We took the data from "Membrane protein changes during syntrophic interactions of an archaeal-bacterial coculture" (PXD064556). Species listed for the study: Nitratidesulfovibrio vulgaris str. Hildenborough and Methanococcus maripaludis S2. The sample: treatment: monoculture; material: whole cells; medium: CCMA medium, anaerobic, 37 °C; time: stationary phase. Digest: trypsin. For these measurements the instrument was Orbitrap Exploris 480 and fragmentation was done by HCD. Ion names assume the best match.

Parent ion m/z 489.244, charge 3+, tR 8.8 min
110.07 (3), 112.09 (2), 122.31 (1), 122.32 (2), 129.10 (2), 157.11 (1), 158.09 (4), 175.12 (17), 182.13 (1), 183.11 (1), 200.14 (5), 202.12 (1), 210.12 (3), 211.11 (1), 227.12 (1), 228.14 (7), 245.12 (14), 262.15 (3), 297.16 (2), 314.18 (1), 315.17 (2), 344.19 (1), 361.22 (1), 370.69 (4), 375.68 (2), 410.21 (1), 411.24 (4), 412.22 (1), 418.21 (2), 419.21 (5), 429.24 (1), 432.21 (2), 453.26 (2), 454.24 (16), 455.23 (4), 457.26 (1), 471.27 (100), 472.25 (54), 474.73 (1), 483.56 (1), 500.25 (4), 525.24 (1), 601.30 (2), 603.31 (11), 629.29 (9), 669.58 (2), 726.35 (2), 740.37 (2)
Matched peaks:
  175.12 y1 +R
  603.31 y5
  740.37 y6 +H
  370.69 y6++
  419.21 y7++ +P
  500.25 b4
  629.29 b5 +E
  726.35 b6 +P
  432.21 b7++ +H
  525.24 b9++ +GE
  157.11 y1-H2O
  158.09 y1-NH3
  410.21 y7-H2O++
  474.73 y8-H2O++
  472.25 a4
  601.30 a5
  483.56 parent-NH3+++
  110.07 immonium H
  112.09 immonium R-NH3
Proposed sequence: IRDDEPHGEIER (prob. 99%)
Mods: none | Matched intensity: 40% | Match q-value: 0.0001 | Protein: Glutamyl-tRNA(Gln) amidotransferase subunit E (gatE, Q6LXT2) | Organism: Methanococcus maripaludis | Observed mass: 1464.710 Da | Stretches of unproven order: I1-D4, G8-E9, I10-E11